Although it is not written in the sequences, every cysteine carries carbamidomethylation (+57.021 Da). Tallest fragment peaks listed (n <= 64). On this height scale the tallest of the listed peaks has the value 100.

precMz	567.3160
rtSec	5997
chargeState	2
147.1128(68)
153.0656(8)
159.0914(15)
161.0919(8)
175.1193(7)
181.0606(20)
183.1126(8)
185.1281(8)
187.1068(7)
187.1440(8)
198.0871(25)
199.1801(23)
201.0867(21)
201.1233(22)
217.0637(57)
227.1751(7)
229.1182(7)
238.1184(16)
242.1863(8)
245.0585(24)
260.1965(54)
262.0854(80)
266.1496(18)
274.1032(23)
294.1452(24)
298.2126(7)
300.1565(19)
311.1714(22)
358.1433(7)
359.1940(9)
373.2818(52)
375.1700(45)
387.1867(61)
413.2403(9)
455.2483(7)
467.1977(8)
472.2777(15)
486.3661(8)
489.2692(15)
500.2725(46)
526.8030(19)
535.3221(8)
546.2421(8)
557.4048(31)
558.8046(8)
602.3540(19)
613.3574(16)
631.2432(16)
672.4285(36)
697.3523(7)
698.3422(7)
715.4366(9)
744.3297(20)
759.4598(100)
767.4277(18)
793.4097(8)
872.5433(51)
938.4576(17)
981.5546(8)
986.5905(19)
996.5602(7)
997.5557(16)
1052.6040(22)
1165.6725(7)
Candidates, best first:
  M[+15.9949]NLSDAILIK - 0.99
Monoisotopic mass: 1132.6162 Da
Mass error: +1.1 ppm
Cleavages seen: 9 of 9
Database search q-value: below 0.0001
Organism: Bdellovibrio bacteriovorus
Neutral mass: 1132.617 Da
Explained peaks:
147.11  y_1
260.20  y_2
373.28  y_3
486.37  y_4
557.40  y_5
672.43  y_6
759.46  y_7
872.54  y_8
986.59  y_9
262.09  b_2
375.17  b_3
242.19  y_2-H2O
198.09  b_2-CH4SO
245.06  b_2-NH3
311.17  b_3-CH4SO
358.14  b_3-NH3
631.24  b_6-NH3
697.35  b_7-CH4SO
744.33  b_7-NH3
558.80  precursor-NH3^2
183.11  int(LS-H2O)
185.13  int(AI)
199.18  int(IL-CO)
201.12  int(LS)
227.18  int(IL)
274.10  int(SDA)
298.21  int(AIL)
300.16  int(DAI)
387.19  int(LSDA)
413.24  int(DAIL)

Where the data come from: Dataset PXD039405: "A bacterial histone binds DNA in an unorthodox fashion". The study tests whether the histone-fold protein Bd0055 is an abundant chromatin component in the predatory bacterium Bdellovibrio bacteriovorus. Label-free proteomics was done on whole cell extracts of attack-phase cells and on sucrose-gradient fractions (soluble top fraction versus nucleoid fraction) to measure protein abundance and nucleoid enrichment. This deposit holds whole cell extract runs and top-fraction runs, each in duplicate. Conditions of this sample: organism: Bdellovibrio bacteriovorus; material: cells; extract: whole cell extract; method: Q Exactive, HCD, 120 min gradient. Enzyme used for proteolysis: trypsin. Fragmentation by HCD.